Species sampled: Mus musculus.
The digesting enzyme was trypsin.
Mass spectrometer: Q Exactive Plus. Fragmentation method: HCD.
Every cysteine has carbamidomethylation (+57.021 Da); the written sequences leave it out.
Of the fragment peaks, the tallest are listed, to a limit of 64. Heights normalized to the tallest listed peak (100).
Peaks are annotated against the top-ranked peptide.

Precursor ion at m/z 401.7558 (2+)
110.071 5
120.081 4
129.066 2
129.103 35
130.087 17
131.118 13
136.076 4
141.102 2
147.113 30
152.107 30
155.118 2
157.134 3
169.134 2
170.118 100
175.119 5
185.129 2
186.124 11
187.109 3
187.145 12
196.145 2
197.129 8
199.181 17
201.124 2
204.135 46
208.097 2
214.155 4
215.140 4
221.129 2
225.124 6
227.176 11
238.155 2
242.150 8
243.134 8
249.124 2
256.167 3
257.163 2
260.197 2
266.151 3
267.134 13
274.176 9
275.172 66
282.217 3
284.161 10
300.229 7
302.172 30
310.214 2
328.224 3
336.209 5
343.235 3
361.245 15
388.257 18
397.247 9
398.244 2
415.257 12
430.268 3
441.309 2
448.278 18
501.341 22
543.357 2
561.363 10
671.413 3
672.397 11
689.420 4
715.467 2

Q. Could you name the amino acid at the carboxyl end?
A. Lysine, symbol K.

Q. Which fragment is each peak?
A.
y1 +K 147.113
y2 +G 204.135
y3 +A 275.172
y4 +I 388.257
y5 +L 501.341
y6 +K[hydroxyisobutyryl] 715.467
b2 +SK[hydroxyisobutyryl] 302.172
b3 +L 415.257
y1-H2O 129.103
y1-NH3 130.087
y2-H2O 186.124
y2-NH3 187.109
y3-H2O 257.163
b2-H2O 284.161
b3-H2O 397.247
a2 274.176
IAG internal 242.150
K[hydroxyisobutyryl]LI internal 441.309

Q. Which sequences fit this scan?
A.
- SK[hydroxyisobutyryl]LIAGK [90%]

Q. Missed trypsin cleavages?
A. The peptide contains none.

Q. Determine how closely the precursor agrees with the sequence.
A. From the calculated m/z, 401.7553, an error of +1.3 ppm follows.

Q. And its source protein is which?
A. Ubiquitin-like modifier-activating enzyme 1 Y (Uba1y, P31254), residues 883 to 889 (not unique: other genes encoding it, 1).

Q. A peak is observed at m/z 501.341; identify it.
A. You are looking at y5 at m/z 501.341, which corresponds to the last 5 residues (LIAGK), charge 1+.